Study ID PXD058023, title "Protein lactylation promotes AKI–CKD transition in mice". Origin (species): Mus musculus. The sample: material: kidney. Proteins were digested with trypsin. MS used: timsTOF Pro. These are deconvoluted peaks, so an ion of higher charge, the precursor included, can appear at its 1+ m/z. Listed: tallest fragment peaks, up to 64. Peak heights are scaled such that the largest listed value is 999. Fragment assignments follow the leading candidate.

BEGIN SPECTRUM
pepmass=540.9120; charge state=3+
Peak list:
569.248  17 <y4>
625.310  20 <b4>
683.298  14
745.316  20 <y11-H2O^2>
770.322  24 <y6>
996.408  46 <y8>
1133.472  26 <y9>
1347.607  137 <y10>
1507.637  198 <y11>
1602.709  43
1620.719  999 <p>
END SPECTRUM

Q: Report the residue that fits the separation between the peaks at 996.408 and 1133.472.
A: Between the peaks lies a gap of 137.064, matching histidine (H), for which the residue mass is 137.059.

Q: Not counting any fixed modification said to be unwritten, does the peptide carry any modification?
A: Yes, the peptide is modified: carbamidomethylation on C2, hydroxyisobutyrylation on K3 and carbamidomethylation on C10.

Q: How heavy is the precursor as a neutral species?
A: Taking the proton mass 1.00728 off the m/z and then multiplying by 3 gives 1619.714 Da.

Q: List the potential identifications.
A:
- IC[Carbamidomethyl]K[hydroxyisobutyryl]HPESNFC[Carbamidomethyl]SR, fairly confident